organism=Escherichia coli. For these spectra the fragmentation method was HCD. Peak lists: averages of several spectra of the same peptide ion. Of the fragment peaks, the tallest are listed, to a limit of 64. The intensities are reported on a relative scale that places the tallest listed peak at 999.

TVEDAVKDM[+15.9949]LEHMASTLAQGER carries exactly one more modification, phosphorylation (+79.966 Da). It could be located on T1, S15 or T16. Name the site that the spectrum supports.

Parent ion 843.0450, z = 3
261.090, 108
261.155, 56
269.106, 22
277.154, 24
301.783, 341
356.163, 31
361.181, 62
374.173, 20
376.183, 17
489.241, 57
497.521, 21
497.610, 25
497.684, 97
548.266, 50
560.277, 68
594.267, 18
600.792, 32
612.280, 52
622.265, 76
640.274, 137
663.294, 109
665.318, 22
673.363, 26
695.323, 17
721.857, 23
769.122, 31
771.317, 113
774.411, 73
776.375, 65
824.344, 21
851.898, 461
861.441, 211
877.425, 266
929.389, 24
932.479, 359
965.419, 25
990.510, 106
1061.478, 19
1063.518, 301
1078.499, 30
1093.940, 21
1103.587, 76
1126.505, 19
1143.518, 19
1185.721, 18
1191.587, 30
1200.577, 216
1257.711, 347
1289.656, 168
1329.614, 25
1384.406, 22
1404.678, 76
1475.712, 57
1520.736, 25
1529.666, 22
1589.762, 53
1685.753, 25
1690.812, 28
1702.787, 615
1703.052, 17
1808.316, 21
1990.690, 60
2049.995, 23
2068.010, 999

Site assignment: T1 (T[+79.9663]VEDAVKDM[+15.9949]LEHMASTLAQGER). Take y_8 at 861.441, y_9 at 932.479 and y_11 at 1200.577: this evidence fits T1 and not S15. The observation of y_8 at 861.441, y_9 at 932.479 and y_11 at 1200.577 is consistent with T1 and inconsistent with T16.

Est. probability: 99%
Assigned peaks:
361.181 → y_3
489.241 → y_4
560.277 → y_5
600.792 → y_11^2+
665.318 → y_12^2+
673.363 → y_6
721.857 → y_13^2+
774.411 → y_7
861.441 → y_8
932.479 → y_9
1063.518 → y_10
1200.577 → y_11
1329.614 → y_12